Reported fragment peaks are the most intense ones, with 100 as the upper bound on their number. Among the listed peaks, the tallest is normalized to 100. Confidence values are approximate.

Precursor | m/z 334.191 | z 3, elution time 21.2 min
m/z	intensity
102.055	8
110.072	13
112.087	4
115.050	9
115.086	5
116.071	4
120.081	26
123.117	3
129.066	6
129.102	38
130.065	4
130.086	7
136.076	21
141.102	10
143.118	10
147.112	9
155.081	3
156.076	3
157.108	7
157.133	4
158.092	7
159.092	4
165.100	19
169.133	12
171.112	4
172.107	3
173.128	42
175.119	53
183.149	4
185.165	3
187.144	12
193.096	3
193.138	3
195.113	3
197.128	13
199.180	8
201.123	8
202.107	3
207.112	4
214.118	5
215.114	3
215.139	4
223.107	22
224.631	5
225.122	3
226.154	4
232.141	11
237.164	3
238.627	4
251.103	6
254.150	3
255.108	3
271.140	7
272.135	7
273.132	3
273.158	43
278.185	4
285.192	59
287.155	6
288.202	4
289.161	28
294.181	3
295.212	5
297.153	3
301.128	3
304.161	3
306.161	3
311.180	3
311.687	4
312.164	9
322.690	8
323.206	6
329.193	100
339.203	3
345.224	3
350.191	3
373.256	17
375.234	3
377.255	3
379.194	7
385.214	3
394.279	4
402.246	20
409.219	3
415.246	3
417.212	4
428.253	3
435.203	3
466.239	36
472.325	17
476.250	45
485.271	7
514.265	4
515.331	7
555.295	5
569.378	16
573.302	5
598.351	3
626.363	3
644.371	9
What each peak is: 112.09 Imm-R-NH3, 136.08 Imm-Y, 157.11 y1-H2O, 158.09 y1-NH3, 165.10 y3++, 175.12 y1, 215.11 y2-NH3, 223.11 a2, 232.14 y2, 238.63 b4++, 251.10 b2, 254.15 internal VPG, 287.16 b5++, 294.18 internal PPV, 311.18 y3-H2O, 311.69 y6++, 312.16 y3-NH3, 323.21 internal KPP, 329.19 y3, 379.19 b3, 385.21 b7++, 476.25 b4, 555.30 b5-H2O, 573.30 b5
Best match: SYKPPVPGR - 99%
PTMs: none
Monoisotopic mass: 999.5502 Da
Matched intensity: 35%
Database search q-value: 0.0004
Stretches of unproven order: S1-Y2

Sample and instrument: The sample analysed here came from Arabidopsis thaliana. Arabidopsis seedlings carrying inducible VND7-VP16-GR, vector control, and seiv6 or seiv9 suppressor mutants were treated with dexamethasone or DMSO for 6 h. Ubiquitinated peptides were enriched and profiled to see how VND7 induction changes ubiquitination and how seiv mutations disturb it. Sample conditions: material: seedling; treatment: dexamethasone (DEX); dose: 10 uM; time: 6 h; medium: Murashige and Skoog medium; extract: ubiquitin remnant (K-ε-GG) peptide immunoprecipitation. Cleavage enzyme: trypsin. MS instrument: Q Exactive Plus | fragmentation: HCD.